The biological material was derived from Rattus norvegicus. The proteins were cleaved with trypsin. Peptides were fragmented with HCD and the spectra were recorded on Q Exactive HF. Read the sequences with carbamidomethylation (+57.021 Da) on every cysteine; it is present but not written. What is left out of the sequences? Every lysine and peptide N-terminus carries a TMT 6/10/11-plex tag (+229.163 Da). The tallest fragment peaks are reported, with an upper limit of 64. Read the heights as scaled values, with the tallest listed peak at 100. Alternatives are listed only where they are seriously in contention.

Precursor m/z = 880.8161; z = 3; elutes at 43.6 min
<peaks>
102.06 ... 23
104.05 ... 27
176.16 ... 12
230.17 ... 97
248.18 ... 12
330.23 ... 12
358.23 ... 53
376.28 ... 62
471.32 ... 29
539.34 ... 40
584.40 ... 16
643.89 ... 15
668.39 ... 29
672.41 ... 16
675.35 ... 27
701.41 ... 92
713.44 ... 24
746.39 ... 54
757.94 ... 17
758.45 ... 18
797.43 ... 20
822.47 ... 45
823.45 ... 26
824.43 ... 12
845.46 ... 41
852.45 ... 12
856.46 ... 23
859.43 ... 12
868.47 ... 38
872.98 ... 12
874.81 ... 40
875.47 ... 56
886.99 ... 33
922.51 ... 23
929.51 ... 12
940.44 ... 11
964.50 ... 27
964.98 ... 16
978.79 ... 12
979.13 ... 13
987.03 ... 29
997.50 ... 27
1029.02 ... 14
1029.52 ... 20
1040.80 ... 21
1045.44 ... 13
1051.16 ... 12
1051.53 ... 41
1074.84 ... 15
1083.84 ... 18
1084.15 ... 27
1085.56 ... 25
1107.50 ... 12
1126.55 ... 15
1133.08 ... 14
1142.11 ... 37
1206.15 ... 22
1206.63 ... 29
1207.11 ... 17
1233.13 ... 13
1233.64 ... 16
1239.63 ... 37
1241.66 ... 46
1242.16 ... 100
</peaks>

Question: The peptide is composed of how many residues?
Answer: 16 amino acid residues.

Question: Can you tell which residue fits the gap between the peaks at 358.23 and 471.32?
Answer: A gap of 113.09 fits leucine or isoleucine (L/I), residue mass 113.08.

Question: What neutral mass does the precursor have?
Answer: 2639.426 Da, the result of (m/z minus 1.00728) times 3.

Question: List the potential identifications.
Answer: QILESEKDLEEAEEYK
Certainty: near certain, 99%

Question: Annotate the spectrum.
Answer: y1 (376.28); y2 (539.34); y3 (668.39); y4 (797.43); y5 (868.47); y6 (997.50); y7 (1126.55); y8 (1239.63); y10++ (856.46); y12++ (964.50); y13++ (1029.02); y14++ (1085.56); y15++ (1142.11); b1 (358.23); b2 (471.32); b3 (584.40); b4 (713.44); b6 (929.51); b7++ (643.89); b8++ (701.41); b9++ (757.94); b10++ (822.47); b11++ (886.99); b12++ (922.51); b13++ (987.03); b14++ (1051.53); b15++ (1133.08); a1 (330.23); precursor-H2O+++ (874.81); Imm-E (102.06); whole tag (230.17); b9++ iso1 (758.45); y13++ iso1 (1029.52)

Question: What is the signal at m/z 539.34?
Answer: The peak at m/z 539.34 is assigned to y2, which represents the last 2 residues (YK), charge 1+.

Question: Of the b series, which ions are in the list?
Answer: b1, b2, b3, b4, b6, b7, b8, b9, b10, b11, b12, b13, b14 and b15.

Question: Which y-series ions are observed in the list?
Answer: y1, y2, y3, y4, y5, y6, y7, y8, y10, y12, y13, y14 and y15.